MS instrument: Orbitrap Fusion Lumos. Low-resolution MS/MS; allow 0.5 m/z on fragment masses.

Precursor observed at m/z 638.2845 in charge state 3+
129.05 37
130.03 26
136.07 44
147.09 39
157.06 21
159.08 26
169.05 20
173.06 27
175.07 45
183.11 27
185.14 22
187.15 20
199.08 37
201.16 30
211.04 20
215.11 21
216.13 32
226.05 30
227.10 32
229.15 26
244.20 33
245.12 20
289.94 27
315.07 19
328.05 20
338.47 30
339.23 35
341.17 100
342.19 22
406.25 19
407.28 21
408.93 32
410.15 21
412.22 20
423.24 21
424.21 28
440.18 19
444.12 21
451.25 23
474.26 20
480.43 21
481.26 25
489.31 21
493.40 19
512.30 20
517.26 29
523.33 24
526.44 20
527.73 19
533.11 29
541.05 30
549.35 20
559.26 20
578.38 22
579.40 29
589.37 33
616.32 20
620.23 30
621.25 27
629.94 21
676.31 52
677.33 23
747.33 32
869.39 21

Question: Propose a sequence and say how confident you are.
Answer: SQEYLLDEGMAPGT[Phospho]PPK
Match probability: 99%

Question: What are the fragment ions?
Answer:
129.05,y1-H2O
136.07,immonium Y
147.09,y1
199.08,b2-NH3
216.13,b2
226.05,y2-H2O
244.20,y2
341.17,y3
424.21,y4-H3PO4
440.18,y8++
481.26,y5-H3PO4
578.38,y6-H3PO4
676.31,y6
677.33,y6 iso1
747.33,y7

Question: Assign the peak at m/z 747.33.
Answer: Ion y7 is the peak at m/z 747.33: the last 7 residues (APGTPPK), charge 1+.